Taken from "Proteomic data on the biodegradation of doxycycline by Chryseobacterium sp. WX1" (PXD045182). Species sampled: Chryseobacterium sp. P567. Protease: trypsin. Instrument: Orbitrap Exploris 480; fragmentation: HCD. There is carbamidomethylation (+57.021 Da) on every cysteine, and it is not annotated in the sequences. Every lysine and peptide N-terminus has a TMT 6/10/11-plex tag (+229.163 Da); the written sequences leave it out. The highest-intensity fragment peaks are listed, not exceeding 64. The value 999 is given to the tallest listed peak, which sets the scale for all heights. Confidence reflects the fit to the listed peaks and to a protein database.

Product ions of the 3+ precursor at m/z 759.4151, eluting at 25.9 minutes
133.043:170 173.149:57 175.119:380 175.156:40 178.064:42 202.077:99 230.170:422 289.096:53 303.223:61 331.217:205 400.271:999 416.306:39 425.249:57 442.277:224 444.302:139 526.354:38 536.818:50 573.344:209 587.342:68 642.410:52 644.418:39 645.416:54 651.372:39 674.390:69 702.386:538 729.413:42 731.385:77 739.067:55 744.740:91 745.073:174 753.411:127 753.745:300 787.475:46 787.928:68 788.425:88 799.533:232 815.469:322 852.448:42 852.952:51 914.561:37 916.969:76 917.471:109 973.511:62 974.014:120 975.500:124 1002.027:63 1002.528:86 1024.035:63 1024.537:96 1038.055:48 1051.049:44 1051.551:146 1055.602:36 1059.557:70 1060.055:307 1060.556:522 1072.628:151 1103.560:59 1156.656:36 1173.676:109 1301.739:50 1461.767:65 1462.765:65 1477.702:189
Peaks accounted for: [(400.271, "y5++"), (702.386, "b4"), (230.170, "tag ion"), (175.119, "y1"), (815.469, "b5"), (753.745, "prec-NH3+++"), (799.533, "y5"), (442.277, "y4"), (573.344, "b3"), (331.217, "b1"), (1477.702, "b11"), (133.043, "Imm-C(cam)"), (1072.628, "y8"), (444.302, "b2"), (753.411, "prec-H2O+++"), (975.500, "b6"), (974.014, "y15++ M+1"), (1173.676, "y9"), (917.471, "y14++ M+1"), (788.425, "y12++ M+1"), (1002.528, "b14++ M+1"), (731.385, "y11++"), (916.969, "y14++"), (674.390, "a4"), (587.342, "y9++"), (787.928, "y12++"), (1462.765, "y11 M+1"), (1461.767, "y11"), (1002.027, "b14++"), (973.511, "y15++"), (303.223, "a1"), (1103.560, "b7"), (425.249, "y4-NH3"), (289.096, "CQ internal"), (852.952, "y13++ M+1"), (536.818, "y8++"), (1301.739, "y10"), (787.475, "a5"), (852.448, "y13++"), (651.372, "y10++"), (416.306, "a2"), (526.354, "KPA internal"), (914.561, "y6"), (1156.656, "y9-NH3"), (1055.602, "y8-NH3")]
Plausible peptides:
#1 TIEEICQTGTDKPAVR	0.99
Modifications: only the fixed ones
Elemental formula: C91[13C]8H168N24[15N]2O32S
Calculated monoisotopic mass: 2275.2248 Da
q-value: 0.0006
Neutral mass: 2275.223 Da
Stretches of unproven order: G9-T10, P13-A14